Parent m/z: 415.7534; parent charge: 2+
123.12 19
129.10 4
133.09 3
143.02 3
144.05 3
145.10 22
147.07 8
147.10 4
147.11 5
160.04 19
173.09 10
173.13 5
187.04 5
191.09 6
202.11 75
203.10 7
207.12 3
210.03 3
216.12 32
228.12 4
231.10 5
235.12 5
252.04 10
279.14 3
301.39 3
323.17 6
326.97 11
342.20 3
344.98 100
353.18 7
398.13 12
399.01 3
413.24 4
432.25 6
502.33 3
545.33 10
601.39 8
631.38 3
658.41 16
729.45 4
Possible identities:
  TALIDAVK (prob. 99%)
Formula: C37H67N9O12
Error: +1.6 ppm
Explained intensity: 17%
Backbone bonds with an ion: 5 of 7
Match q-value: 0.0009
Precursor neutral mass: 829.492 Da
Ions assigned: 129.10 [y1-H2O], 145.10 [a2], 147.11 [y1], 173.09 [b2], 432.25 [y4], 545.33 [y5], 658.41 [y6], 729.45 [y7]

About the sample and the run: The protein sample was treated with trypsin for digestion. Instrument: LTQ Orbitrap Elite, HCD.